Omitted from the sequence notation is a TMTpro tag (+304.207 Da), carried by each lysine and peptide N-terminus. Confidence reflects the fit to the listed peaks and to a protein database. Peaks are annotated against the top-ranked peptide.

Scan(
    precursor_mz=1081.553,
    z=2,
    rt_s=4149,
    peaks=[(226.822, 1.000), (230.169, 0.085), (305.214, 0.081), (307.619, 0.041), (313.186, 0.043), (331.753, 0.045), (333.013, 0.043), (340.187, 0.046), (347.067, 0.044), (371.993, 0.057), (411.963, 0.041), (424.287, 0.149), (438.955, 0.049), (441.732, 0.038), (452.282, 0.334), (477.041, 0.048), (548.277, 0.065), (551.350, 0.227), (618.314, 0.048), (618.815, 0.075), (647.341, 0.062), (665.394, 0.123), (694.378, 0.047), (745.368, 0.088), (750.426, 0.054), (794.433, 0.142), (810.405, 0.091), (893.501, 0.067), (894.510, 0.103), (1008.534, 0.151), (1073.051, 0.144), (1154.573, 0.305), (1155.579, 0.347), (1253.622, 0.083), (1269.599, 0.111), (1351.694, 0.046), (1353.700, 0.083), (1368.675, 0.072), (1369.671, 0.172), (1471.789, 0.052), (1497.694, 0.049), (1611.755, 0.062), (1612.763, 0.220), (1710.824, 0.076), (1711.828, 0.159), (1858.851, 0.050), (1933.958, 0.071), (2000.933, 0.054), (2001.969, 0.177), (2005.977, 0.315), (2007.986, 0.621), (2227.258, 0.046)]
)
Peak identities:
548.277,y5
647.341,y6
810.405,y7
1154.573,y11
1269.599,y12
1368.675,y13
1497.694,y14
1611.755,y15
1710.824,y16
452.282,b1
551.350,b2
665.394,b3
794.433,b4
893.501,b5
1008.534,b6
1253.622,b9
1711.828,b13-NH3
424.287,a1
1073.051,precursor-NH3++
305.214,cleaved tag
1155.579,y11 iso1
Top hit: FVNEVDSSAVYVNASTR
Chance of being right: 99%
Modifications: only the fixed ones
Elemental formula: C88[13C]7H149N23[15N]2O32
Calculated mass: 2161.0976 Da
Cleavages seen: 10 of 16
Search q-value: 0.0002
Precursor neutral mass: 2161.091 Da

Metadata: Protease used: trypsin. The mass spectrometer used for acquisition was Orbitrap Fusion Lumos.